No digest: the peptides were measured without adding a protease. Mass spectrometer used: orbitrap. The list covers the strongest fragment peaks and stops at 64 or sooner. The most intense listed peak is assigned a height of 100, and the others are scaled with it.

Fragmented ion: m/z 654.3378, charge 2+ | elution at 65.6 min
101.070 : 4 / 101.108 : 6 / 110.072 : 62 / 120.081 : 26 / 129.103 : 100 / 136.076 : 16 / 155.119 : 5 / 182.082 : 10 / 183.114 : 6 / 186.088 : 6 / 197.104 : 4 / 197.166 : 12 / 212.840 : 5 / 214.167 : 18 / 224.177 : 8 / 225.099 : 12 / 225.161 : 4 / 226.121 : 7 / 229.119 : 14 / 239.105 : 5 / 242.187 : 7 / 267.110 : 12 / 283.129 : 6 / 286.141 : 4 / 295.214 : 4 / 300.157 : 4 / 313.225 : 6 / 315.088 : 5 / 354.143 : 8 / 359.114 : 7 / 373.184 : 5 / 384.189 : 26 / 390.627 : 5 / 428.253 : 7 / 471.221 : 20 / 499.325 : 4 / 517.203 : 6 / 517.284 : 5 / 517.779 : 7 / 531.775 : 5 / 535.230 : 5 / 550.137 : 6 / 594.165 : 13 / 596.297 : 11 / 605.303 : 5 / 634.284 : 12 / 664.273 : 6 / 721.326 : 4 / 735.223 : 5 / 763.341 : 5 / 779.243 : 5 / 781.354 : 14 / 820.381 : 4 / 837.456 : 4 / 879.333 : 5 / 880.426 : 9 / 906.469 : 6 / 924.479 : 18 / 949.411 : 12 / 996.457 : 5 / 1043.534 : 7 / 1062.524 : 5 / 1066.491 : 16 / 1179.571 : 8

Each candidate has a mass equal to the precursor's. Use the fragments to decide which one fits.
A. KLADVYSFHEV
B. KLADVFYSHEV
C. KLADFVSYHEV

The answer is KLADVFYSHEV, option B.

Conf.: 0.99
Labelled peaks: 384.189: y(3), 471.221: y(4), 634.284: y(5), 781.354: y(6), 880.426: y(7), 1066.491: y(9), 1179.571: y(10), 242.187: b(2), 313.225: b(3), 428.253: b(4), 837.456: b(7), 924.479: b(8), 229.119: y(2)-H2O, 763.341: y(6)-H2O, 224.177: b(2)-H2O, 225.161: b(2)-NH3, 295.214: b(3)-H2O, 906.469: b(8)-H2O, 1043.534: b(9)-H2O, 101.108: a(1), 197.104: int. SH-CO, 225.099: int. SH, 267.110: int. HE, 286.141: int. ADV, 300.157: int. LAD, 354.143: int. SHE, 517.203: int. YSHE, 535.230: int. FYSH, 110.072: imm(H), 120.081: imm(F), 136.076: imm(Y)